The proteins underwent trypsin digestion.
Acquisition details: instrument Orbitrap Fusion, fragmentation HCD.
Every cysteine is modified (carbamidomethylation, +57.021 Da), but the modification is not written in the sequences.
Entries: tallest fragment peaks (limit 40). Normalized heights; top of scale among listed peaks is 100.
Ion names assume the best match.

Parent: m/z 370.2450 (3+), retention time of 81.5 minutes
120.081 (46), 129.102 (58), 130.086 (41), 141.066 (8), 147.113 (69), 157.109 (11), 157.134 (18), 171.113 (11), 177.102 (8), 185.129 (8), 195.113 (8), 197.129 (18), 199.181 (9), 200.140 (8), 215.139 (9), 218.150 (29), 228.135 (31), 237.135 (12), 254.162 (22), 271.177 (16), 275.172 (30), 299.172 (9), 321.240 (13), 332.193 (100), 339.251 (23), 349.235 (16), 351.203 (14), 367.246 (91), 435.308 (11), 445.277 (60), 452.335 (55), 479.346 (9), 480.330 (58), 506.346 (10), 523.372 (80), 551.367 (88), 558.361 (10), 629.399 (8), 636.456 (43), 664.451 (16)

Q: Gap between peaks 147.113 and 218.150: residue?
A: It works out to 71.037, which fits alanine (A) (residue mass 71.037).

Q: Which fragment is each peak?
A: y_1-H2O at 129.102, y_1-NH3 at 130.086, y_1 at 147.113, internal IA-CO at 157.134, internal LG at 171.113, internal IA at 185.129, y_2-H2O at 200.140, y_2 at 218.150, internal LGG at 228.135, b_2-NH3 at 237.135, b_2 at 254.162, y_3 at 275.172, internal LGGA at 299.172, y_4 at 332.193, a_3 at 339.251, b_3-H2O at 349.235, b_3 at 367.246, y_5 at 445.277, a_4 at 452.335, b_4 at 480.330, a_5 at 523.372, b_5 at 551.367, y_6 at 558.361, y_7 at 629.399, a_6 at 636.456, b_6 at 664.451

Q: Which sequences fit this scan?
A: RPLIAILGGAK 99%